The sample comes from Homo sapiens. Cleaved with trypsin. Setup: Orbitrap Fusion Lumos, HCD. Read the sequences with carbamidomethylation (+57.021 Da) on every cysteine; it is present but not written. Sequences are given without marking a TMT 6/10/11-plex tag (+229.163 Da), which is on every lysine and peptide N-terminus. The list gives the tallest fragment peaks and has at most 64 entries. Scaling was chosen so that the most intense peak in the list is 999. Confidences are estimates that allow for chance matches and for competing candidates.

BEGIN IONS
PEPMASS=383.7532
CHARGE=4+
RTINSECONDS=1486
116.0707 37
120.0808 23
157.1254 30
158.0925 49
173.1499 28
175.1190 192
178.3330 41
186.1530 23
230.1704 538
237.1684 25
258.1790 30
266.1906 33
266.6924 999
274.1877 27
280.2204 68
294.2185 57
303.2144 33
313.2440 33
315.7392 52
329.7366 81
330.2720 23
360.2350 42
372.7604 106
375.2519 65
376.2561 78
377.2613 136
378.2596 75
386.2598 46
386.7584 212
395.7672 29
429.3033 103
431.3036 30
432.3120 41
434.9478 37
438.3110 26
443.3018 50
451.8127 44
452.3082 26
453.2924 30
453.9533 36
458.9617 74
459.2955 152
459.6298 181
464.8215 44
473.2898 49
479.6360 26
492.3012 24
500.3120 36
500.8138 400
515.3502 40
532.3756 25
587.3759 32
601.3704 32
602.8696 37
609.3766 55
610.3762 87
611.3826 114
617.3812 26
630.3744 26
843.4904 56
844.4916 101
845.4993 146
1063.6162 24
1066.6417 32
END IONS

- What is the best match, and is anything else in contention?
  KANLDKR
Certainty: 99%
Close rivals: none found

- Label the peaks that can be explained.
  158.0925 = y1-NH3, 175.1190 = y1, 230.1704 = cleaved tag, 258.1790 = y2-NH3 2+, 266.6924 = y2 2+, 294.2185 = b1 2+, 329.7366 = b2 2+, 386.7584 = b3 2+, 443.3018 = b4 2+, 473.2898 = y6 2+, 492.3012 = b5-NH3 2+, 500.8138 = b5 2+, 515.3502 = y2-NH3, 532.3756 = y2, 630.3744 = y3-NH3

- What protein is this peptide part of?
  eIF5-mimic protein 1 (BZW2, Q9Y6E2), residues 209 to 215.

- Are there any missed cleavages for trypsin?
  2 left uncut: after K1 and K6.

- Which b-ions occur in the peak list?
  b1, b2, b3, b4 and b5.

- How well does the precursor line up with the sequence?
  Compared with the calculated m/z (383.7526), the error amounts to +1.5 ppm.